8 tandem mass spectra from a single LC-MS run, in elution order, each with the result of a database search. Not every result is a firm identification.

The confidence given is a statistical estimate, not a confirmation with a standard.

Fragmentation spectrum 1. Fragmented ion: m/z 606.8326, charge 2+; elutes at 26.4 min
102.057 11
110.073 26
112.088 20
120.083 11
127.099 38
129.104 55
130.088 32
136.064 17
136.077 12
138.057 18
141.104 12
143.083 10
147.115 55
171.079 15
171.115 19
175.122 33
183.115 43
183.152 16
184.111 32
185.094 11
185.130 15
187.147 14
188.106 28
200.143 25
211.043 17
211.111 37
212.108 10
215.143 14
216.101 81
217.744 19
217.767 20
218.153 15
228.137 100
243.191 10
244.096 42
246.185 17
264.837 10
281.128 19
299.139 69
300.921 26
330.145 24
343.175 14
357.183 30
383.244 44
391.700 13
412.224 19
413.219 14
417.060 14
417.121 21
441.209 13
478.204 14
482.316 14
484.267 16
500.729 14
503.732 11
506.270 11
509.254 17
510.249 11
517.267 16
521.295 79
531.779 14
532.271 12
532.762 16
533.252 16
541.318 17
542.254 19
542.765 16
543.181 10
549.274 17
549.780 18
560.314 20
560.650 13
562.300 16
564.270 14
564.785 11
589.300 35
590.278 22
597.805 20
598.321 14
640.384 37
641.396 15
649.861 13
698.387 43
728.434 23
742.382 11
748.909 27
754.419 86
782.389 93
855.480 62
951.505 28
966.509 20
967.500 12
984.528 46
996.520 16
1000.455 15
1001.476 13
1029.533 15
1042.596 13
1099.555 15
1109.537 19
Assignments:
y1	147.115
y2	246.185
y3	383.244
y4	482.316
y6	640.384
y7	754.419
y8	855.480
y9	984.528
y10++	549.780
b2	228.137
b3	357.183
y1-H2O	129.104
y1-NH3	130.088
y9-H2O	966.509
y9-NH3	967.500
b2-NH3	211.111
b4-NH3	441.209
a2	200.143
imm(E)	102.057
imm(H)	110.073
Proposed sequence: LNETNGTVHVK via the M+1 peak (secure)

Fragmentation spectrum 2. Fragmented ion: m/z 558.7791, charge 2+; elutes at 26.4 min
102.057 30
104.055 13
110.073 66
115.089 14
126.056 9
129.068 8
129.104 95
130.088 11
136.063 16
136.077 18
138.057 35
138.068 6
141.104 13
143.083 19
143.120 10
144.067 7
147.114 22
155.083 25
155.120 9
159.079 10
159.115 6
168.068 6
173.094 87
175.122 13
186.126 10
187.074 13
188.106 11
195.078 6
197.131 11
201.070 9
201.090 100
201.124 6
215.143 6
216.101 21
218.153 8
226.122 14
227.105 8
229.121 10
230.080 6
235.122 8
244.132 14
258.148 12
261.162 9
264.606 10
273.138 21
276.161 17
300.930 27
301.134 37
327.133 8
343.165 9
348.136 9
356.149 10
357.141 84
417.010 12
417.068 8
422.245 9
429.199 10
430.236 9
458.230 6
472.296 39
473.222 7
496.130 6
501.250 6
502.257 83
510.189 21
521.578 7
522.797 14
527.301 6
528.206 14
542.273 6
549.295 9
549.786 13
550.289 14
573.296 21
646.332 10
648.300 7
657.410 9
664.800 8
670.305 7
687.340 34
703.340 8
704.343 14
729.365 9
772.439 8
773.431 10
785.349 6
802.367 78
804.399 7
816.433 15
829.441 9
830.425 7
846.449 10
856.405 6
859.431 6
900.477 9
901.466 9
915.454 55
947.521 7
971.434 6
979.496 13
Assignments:
y1	147.114
y2	261.162
y8	816.433
y9	979.496
b2	301.134
b5	542.273
b8	856.405
y1-H2O	129.104
y1-NH3	130.088
y2-NH3	244.132
a2	273.138
imm(H)	110.073
imm(Y)	136.077
Proposed sequence: HYGALQ(+0.98)GQNK (outside chance) or HYGALQGQ(+0.98)NK (outside chance)

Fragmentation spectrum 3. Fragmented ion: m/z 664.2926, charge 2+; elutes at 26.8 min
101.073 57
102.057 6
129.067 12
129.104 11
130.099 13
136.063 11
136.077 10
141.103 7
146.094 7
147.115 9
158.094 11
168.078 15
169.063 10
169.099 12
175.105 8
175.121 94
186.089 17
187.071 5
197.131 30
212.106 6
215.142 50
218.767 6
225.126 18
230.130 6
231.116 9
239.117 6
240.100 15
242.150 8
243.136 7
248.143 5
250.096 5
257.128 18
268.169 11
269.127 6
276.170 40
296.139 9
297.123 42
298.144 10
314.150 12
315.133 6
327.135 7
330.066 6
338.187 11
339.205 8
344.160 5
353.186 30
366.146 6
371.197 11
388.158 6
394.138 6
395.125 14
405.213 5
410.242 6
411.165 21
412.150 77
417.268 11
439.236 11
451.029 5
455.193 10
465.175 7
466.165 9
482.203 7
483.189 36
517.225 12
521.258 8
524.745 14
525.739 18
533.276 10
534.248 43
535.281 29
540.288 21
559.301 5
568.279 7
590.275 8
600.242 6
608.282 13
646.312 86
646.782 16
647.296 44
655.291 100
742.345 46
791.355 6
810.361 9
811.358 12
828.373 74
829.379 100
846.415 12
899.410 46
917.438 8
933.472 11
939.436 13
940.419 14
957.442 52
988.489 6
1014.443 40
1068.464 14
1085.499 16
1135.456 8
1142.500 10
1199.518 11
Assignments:
y1	175.121
y3	521.258
y4	608.282
y6	828.373
y7	899.410
y8	1014.443
y9	1142.500
y10	1199.518
b2	186.089
b3	314.150
y4-H2O	590.275
y5-H2O	647.296
y6-H2O	810.361
b2-H2O	168.078
b2-NH3	169.063
b3-H2O	296.139
b3-NH3	297.123
b4-H2O	411.165
b4-NH3	412.150
b5-H2O	482.203
b5-NH3	483.189
b10-H2O	1135.456
a1	101.073
a2	158.094
precursor-H2O++	655.291
internal QDA	315.133
imm(Y)	136.077
Proposed sequence: QGQDAYGSQW(+31.99)R (probable)

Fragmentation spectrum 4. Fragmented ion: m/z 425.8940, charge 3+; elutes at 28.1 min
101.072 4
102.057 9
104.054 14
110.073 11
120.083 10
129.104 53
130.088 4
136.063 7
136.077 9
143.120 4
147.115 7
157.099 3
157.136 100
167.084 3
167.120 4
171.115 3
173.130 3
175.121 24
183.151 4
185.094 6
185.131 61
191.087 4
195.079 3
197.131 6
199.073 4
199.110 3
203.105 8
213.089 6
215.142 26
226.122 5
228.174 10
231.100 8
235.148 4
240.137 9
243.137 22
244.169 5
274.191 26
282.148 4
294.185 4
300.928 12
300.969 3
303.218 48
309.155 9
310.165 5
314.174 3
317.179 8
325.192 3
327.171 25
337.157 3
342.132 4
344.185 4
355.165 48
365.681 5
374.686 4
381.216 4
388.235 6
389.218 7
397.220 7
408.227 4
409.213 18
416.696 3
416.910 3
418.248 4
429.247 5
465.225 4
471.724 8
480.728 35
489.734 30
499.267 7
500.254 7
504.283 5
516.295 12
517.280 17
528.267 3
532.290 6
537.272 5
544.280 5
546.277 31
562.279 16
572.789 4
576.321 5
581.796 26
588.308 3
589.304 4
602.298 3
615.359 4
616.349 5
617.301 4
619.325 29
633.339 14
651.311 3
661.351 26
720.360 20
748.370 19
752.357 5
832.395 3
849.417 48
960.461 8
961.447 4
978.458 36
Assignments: no ion series assigned
Proposed sequence: no confident match

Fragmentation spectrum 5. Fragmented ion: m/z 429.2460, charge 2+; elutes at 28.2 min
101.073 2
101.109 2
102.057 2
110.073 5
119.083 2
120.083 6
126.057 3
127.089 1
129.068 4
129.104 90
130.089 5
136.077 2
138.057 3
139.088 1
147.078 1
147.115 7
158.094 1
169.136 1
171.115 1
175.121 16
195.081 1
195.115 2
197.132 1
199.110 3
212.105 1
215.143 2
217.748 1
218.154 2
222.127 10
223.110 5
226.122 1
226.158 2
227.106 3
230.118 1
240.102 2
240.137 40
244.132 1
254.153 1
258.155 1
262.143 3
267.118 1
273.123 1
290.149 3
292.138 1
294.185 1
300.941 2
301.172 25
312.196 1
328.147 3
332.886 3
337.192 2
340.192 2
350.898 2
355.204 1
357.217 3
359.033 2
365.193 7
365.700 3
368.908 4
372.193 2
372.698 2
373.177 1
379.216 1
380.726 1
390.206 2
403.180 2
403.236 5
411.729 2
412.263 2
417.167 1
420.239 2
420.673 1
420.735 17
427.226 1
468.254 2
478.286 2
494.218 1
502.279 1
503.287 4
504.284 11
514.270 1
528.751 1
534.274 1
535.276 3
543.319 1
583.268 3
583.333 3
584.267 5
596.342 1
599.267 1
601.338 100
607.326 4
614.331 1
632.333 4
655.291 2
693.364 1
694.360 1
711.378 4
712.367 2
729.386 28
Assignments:
y1	147.115
y2	262.143
y3	390.206
y4	503.287
y5	632.333
y6	729.386
y6++	365.193
b2	226.158
b3	355.204
b5	596.342
b6	711.378
y1-H2O	129.104
y1-NH3	130.089
y2-H2O	244.132
y3-H2O	372.193
y3-NH3	373.177
y5-H2O	614.331
y6-NH3	712.367
b3-H2O	337.192
b6-H2O	693.364
b6-NH3	694.360
a1	101.109
precursor-H2O++	420.239
precursor-NH3++	420.735
imm(Q)	101.073
imm(E)	102.057
Proposed sequence: KPELQDK (secure)

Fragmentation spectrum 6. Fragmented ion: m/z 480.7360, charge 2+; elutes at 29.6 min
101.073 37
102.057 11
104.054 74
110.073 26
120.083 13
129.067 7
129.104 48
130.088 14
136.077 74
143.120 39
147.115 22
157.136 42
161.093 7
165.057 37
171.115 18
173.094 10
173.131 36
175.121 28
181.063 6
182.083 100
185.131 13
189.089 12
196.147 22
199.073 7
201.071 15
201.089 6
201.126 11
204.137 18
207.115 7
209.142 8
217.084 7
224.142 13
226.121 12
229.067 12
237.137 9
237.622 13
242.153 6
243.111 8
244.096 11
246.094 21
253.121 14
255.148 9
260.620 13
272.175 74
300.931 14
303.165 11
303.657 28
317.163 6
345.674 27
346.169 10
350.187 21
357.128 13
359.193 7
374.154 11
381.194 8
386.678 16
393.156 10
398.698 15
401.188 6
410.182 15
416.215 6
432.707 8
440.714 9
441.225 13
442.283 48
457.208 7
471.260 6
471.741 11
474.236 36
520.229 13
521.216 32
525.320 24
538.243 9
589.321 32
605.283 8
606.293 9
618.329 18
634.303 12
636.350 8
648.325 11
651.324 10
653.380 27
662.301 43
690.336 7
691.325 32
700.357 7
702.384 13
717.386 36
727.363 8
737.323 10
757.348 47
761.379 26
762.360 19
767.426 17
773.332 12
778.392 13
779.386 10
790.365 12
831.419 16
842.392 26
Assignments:
y1	182.083
y2	253.121
b4	410.182
b5	538.243
b6	651.324
b8	779.386
b2-NH3	199.073
b4-NH3	393.156
b5-H2O	520.229
b5-NH3	521.216
b5-H2O++	260.620
b6-NH3	634.303
b6-H2O++	317.163
b7-H2O	690.336
b7-NH3	691.325
b7-H2O++	345.674
b7-NH3++	346.169
b8-H2O	761.379
b8-NH3	762.360
b8-H2O++	381.194
a1	101.073
internal IGA	242.153
imm(H)	110.073
imm(Y)	136.077
Proposed sequence: QSGHQIGAY (secure)

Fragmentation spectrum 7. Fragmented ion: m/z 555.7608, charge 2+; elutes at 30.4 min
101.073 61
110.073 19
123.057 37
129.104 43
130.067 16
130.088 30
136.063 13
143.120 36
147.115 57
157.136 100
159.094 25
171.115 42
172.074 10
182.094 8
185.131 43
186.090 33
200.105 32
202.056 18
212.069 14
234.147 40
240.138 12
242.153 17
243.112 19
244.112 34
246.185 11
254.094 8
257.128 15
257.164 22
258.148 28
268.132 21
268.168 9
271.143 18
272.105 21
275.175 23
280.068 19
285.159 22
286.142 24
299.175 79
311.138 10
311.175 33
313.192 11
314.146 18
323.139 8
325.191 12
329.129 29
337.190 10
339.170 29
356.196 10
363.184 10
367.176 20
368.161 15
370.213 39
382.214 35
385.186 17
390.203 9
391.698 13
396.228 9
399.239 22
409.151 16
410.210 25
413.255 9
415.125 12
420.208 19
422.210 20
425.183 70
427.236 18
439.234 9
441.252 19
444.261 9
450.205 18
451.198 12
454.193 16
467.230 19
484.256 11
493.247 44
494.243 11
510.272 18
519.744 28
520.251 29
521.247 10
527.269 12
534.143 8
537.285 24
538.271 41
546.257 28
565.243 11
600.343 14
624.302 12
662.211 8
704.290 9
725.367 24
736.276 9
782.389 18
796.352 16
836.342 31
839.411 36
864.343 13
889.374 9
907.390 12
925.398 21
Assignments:
y1	147.115
y2	275.175
y3	390.203
y4	527.269
y6	725.367
y6++	363.184
y7	782.389
y7++	391.698
y8	839.411
y8++	420.208
b2	272.105
b3	329.129
b8	836.342
y1-H2O	129.104
y1-NH3	130.088
y2-H2O	257.164
y2-NH3	258.148
b2-H2O	254.094
a2	244.112
imm(Q)	101.073
imm(H)	110.073
imm(W)	159.094
Proposed sequence: (+27.99)-GWGGPTHDQK (favoured)

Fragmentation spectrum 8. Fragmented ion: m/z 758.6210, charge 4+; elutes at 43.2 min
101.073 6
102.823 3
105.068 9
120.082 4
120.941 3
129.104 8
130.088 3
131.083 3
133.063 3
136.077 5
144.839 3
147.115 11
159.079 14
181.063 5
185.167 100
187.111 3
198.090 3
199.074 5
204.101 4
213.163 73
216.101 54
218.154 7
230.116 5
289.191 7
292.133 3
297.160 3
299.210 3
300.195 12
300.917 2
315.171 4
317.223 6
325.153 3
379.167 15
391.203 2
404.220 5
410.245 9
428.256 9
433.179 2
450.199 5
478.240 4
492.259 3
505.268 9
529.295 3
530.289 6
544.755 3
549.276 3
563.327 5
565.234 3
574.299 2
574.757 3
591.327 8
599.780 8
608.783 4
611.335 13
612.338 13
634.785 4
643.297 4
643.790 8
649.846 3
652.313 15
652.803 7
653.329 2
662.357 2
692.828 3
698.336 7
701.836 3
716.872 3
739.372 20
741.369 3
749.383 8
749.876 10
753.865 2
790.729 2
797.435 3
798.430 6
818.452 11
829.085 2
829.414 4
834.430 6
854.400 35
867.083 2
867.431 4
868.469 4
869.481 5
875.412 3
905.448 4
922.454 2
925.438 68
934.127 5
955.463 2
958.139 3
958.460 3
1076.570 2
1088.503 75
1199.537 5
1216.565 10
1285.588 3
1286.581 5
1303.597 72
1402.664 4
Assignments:
y1	147.115
y8	834.430
y10	1076.570
y14++	716.872
y14+++	478.240
y18++	955.463
y22+++	790.729
y23+++	829.085
y24+++	867.083
y26+++	934.127
b2	159.079
b3	230.116
y1-H2O	129.104
y1-NH3	130.088
y4-H2O	428.256
y5-H2O	529.295
y5-NH3	530.289
b12-H2O	1216.565
b12-H2O++	608.783
a2	131.083
precursor-NH3++++	753.865
imm(Q)	101.073
imm(F)	120.082
imm(Y)	136.077
y23+++ 13C	829.414
Proposed sequence: TGASNNN(+0.98)GQFKNEAYDAAVNKAESTDALK via the M+2 peak (uncertain) or TGASNN(+0.98)NGQFKNEAYDAAVNKAESTDALK via the M+2 peak (outside chance) or TGASN(+0.98)NNGQFKNEAYDAAVNKAESTDALK via the M+2 peak (outside chance) or TGASNNNGQFKNEAYDAAVNKAESTDALK via the M+3 peak (outside chance)

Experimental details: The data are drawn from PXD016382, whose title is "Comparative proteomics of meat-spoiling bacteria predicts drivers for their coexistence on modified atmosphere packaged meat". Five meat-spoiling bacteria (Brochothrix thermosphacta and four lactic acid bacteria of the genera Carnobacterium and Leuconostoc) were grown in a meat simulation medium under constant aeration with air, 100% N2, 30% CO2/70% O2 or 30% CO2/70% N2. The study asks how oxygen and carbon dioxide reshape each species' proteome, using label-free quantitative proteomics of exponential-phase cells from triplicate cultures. Conditions of this sample: material: bacterial cells; medium: meat simulation medium; time: exponential growth phase. Proteolysis: trypsin. Acquisition: HCD on Q Exactive HF-X.